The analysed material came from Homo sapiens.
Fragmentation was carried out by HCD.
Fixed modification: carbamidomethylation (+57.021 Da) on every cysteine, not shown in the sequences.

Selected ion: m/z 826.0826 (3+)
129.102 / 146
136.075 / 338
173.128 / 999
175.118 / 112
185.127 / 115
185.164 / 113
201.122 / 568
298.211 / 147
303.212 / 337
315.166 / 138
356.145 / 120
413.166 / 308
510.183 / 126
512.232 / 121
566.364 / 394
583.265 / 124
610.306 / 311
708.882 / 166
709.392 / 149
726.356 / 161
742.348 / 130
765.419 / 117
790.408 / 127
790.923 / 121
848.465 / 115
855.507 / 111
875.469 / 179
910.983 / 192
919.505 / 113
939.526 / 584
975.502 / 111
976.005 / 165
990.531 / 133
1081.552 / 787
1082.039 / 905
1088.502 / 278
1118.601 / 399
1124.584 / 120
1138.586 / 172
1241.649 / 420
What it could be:
1) SINPDEAVAYGAAVQAAILSGDKSE (strong)
Formula: C106H170N28O40; Calculated monoisotopic mass: 2475.2129 Da; Precursor mass error: +5.3 ppm; Matched intensity: 44%; Backbone bonds with an ion: 9 of 24; Protein: Heat shock cognate 71 kDa protein (HSPA8, P11142); Residues: 362-386; Protein's organism: Homo sapiens; Measured neutral mass: 2475.226 Da; Residues the ladder does not order: S1-I2, P4-D5, V8-A9, G11-V14, A16-E25
Matched peaks: 136.075 (immonium Y) | 173.128 (a2) | 201.122 (b2) | 315.166 (b3) | 708.882 (y15++) | 790.408 (y16++) | 875.469 (y18++) | 910.983 (y19++) | 975.502 (y20++) | 976.005 (y20++ 13C) | 990.531 (y10) | 1081.552 (y22++) | 1118.601 (y11) | 1138.586 (y23++)